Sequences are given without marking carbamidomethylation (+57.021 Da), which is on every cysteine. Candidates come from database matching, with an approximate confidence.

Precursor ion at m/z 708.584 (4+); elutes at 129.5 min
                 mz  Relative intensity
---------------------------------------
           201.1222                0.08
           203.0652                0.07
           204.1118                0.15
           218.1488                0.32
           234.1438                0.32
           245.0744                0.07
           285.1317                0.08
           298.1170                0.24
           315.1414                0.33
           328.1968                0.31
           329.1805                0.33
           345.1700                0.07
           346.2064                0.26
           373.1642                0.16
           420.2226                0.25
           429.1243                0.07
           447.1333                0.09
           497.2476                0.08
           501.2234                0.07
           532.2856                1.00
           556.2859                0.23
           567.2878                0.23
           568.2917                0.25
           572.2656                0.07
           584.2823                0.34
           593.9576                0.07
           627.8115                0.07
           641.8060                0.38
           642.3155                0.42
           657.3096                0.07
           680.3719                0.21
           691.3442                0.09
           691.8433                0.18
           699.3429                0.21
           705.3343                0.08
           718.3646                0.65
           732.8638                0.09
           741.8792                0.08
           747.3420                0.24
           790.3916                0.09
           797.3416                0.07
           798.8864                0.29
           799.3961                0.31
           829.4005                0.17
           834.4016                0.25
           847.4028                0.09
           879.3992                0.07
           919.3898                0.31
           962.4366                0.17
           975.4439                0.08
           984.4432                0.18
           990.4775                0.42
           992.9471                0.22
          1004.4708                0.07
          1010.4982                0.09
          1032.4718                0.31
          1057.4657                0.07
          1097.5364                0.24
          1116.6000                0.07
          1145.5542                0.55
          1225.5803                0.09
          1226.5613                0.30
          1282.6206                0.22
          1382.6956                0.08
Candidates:
1. GLEFHYGDILHVTNASDDEWWQAK - confident
Modifications: none
Theoretical neutral mass: 2830.2987 Da
Share of listed intensity explained: 63%
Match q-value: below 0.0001
Precursor neutral mass: 2830.307 Da
Order taken from the database: G1-H5, G7-D8, S16-D17, A23-K24
Peak assignments:
532.2856,y4
718.3646,y5
1145.5542,b10
641.8060,b11++
584.2823,b5
315.1414,internal WQ
329.1805,y3-NH3
218.1488,y2
328.1968,y3-H2O
919.3898,b8
1032.4718,b9
798.8864,b14++
346.2064,y3
834.4016,b15++
747.3420,b6
556.2859,a5
992.9471,b18++
1282.6206,b11
984.4432,b18-NH3++
962.4366,y7
829.4005,y6-H2O
373.1642,internal WW
691.3442,b12++
447.1333,internal SDDE
847.4028,y6
732.8638,b13-H2O++
285.1317,internal FH
741.8792,b13++
201.1222,y2-NH3
501.2234,internal WWQ
345.1700,internal WW-CO
203.0652,internal SD
1004.4708,a9
1057.4657,b19++
245.0744,internal DE

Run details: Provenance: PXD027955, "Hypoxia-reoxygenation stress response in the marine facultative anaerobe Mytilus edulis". The analysed material came from Mytilus edulis. Digestive gland mitochondria; Pro-Q Diamond phosphoprotein enrichment; short SDS-PAGE, in-gel reduction, alkylation, trypsin digestion, StageTip cleanup; nano-LC reversed phase ESI-MS/MS on Q Exactive Plus, label-free. Experimental condition: material: digestive gland mitochondria; extract: phosphoprotein enrichment; treatment: normoxic control. Protease: trypsin.